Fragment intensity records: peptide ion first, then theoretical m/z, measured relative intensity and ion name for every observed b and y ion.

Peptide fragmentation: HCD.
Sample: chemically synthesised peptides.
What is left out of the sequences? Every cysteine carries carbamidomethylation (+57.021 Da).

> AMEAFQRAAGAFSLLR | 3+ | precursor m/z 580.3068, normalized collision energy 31
BEGIN PEAKS
#1 175.119 | 8 "y1"
#2 203.085 | 11 "b2"
#3 288.203 | 1 "y2"
#4 332.127 | 5 "b3"
#5 401.287 | 1 "y3"
#6 403.165 | 1 "b4"
#7 417.700 | 1 "b7++"
#8 488.319 | 7 "y4"
#9 531.314 | 7 "y10++"
#10 595.344 | 9 "y11++"
#11 635.388 | 7 "y5"
#12 668.878 | 25 "y12++"
#13 704.396 | 52 "y13++"
#14 763.446 | 9 "y7"
#15 768.918 | 100 "y14++"
#16 834.438 | 8 "y15++"
#17 905.520 | 3 "y9"
#18 1033.488 | 1 "b10"
END PEAKS

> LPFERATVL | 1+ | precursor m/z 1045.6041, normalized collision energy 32
BEGIN PEAKS
#1 211.144 | 6 "b2"
#2 358.213 | 5 "b3"
#3 487.255 | 10 "b4"
#4 559.356 | 38 "y5"
#5 643.356 | 37 "b5"
#6 688.399 | 6 "y6"
#7 714.393 | 8 "b6"
#8 815.441 | 11 "b7"
#9 835.467 | 6 "y7"
#10 914.509 | 33 "b8"
#11 932.520 | 100 "y8"
END PEAKS

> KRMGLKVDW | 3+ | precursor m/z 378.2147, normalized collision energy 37
BEGIN PEAKS
#1 205.097 | 30 "y1"
#2 285.203 | 5 "b2"
#3 293.678 | 3 "b5++"
#4 320.124 | 13 "y2"
#5 357.726 | 11 "b6++"
#6 407.260 | 8 "b7++"
#7 416.244 | 2 "b3"
#8 464.773 | 3 "b8++"
#9 473.265 | 13 "b4"
#10 502.771 | 2 "y8++"
#11 547.287 | 5 "y4"
#12 586.349 | 100 "b5"
#13 714.444 | 29 "b6"
END PEAKS

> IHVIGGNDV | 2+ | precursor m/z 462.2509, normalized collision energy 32
BEGIN PEAKS
#1 118.086 | 32 "y1"
#2 233.113 | 14 "y2"
#3 251.150 | 70 "b2"
#4 350.219 | 100 "b3"
#5 403.711 | 4 "b8++"
#6 463.303 | 20 "b4"
#7 520.324 | 12 "b5"
#8 577.346 | 13 "b6"
#9 691.389 | 10 "b7"
#10 806.416 | 21 "b8"
END PEAKS

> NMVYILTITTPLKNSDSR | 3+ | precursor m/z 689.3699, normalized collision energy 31
BEGIN PEAKS
#1 175.119 | 23 "y1"
#2 246.091 | 100 "b2"
#3 262.151 | 81 "y2"
#4 345.159 | 85 "b3"
#5 458.746 | 19 "y8++"
#6 508.222 | 12 "b4"
#7 509.270 | 12 "y9++"
#8 559.794 | 12 "y10++"
#9 578.253 | 11 "y5"
#10 616.336 | 21 "y11++"
#11 621.307 | 4 "b5"
#12 666.859 | 50 "y12++"
#13 706.348 | 12 "y6"
#14 723.402 | 76 "y13++"
#15 779.944 | 44 "y14++"
#16 819.432 | 10 "y7"
#17 861.475 | 86 "y15++"
#18 911.009 | 48 "y16++"
#19 916.485 | 93 "y8"
#20 1017.532 | 37 "y9"
#21 1118.580 | 83 "y10"
#22 1231.664 | 30 "y11"
#23 1332.712 | 35 "y12"
#24 1445.796 | 15 "y13"
END PEAKS

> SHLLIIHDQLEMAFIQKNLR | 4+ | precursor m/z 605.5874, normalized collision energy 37
BEGIN PEAKS
#1 175.119 | 20 "y1"
#2 225.098 | 100 "b2"
#3 288.203 | 8 "y2"
#4 338.182 | 42 "b3"
#5 386.245 | 5 "y6++"
#6 402.246 | 23 "y3"
#7 407.750 | 3 "b7++"
#8 451.266 | 25 "b4"
#9 459.780 | 11 "y7++"
#10 465.264 | 8 "b8++"
#11 495.298 | 4 "y8++"
#12 529.293 | 17 "b9++"
#13 530.341 | 48 "y4"
#14 560.818 | 4 "y9++"
#15 564.350 | 17 "b5"
#16 585.835 | 18 "b10++"
#17 625.340 | 6 "y10++"
#18 650.356 | 61 "b11++"
#19 658.399 | 69 "y5"
#20 677.434 | 6 "b6"
#21 715.877 | 16 "b12++"
#22 751.395 | 7 "b13++"
#23 771.484 | 34 "y6"
#24 803.424 | 9 "y13++"
#25 871.954 | 14 "y14++"
#26 918.552 | 26 "y7"
#27 989.589 | 18 "y8"
#28 1120.630 | 7 "y9"
#29 1249.672 | 6 "y10"
#30 1299.706 | 5 "b11"
END PEAKS

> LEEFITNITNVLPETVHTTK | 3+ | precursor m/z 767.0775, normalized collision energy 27
BEGIN PEAKS
#1 147.113 | 1 "y1"
#2 243.134 | 46 "b2"
#3 248.160 | 2 "y2"
#4 349.208 | 4 "y3"
#5 372.177 | 24 "b3"
#6 456.743 | 31 "y8++"
#7 486.267 | 8 "y4"
#8 513.285 | 9 "y9++"
#9 519.245 | 17 "b4"
#10 585.336 | 2 "y5"
#11 619.841 | 1 "y11++"
#12 632.329 | 11 "b5"
#13 670.364 | 7 "y12++"
#14 686.383 | 5 "y6"
#15 726.906 | 3 "y13++"
#16 733.377 | 3 "b6"
#17 783.928 | 6 "y14++"
#18 815.426 | 3 "y7"
#19 834.452 | 26 "y15++"
#20 847.420 | 4 "b7"
#21 890.994 | 12 "y16++"
#22 912.479 | 100 "y8"
#23 960.504 | 5 "b8"
#24 964.528 | 10 "y17++"
#25 1025.563 | 22 "y9"
#26 1029.049 | 15 "y18++"
#27 1061.551 | 2 "b9"
#28 1093.571 | 2 "y19++"
#29 1124.631 | 5 "y10"
#30 1175.594 | 5 "b10"
#31 1238.674 | 6 "y11"
#32 1274.663 | 8 "b11"
#33 1339.722 | 8 "y12"
#34 1387.747 | 1 "b12"
#35 1452.806 | 1 "y13"
END PEAKS